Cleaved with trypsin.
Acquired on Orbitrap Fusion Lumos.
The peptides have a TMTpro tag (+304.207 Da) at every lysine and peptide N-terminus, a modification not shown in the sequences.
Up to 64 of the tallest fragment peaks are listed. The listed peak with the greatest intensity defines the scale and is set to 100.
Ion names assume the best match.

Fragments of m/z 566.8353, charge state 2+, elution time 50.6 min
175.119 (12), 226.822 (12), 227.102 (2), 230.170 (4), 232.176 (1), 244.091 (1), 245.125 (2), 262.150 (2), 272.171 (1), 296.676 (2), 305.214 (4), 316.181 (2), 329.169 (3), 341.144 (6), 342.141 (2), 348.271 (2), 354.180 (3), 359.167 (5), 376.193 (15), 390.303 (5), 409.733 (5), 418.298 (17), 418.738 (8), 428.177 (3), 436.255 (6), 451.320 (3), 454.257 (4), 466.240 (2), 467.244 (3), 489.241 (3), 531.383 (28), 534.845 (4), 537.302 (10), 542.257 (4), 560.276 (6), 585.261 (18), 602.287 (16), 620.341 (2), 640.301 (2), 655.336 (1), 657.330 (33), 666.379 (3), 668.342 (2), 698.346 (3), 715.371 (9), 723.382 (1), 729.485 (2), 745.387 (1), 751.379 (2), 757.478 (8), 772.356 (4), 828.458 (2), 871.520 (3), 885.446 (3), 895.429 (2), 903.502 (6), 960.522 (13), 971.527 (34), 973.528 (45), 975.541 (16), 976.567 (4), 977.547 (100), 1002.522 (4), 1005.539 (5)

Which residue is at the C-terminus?
Residue: arginine (R).

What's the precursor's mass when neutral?
The calculation (m/z − 1.00728) × 2 returns 1131.656 Da.

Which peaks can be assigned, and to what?
y1 = 175.119, y2 = 262.150, y3 = 376.193, y5 = 602.287, y6 = 715.371, b1 = 418.298, b2 = 531.383, b4 = 757.478, b5 = 871.520, y2-NH3 = 245.125, y3-NH3 = 359.167, y5-NH3 = 585.261, y6-NH3 = 698.346, a1 = 390.303, a4 = 729.485, PEN internal = 341.144, PENS internal = 428.177, whole tag = 305.214

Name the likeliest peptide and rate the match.
* LLPENSR | 0.95

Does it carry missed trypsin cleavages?
No.

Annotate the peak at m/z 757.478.
What appears at m/z 757.478 is b4, namely the first 4 residues (LLPE), charge 1+.

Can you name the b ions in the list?
b1, b2, b4 and b5.

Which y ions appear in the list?
y1, y2, y3, y5 and y6.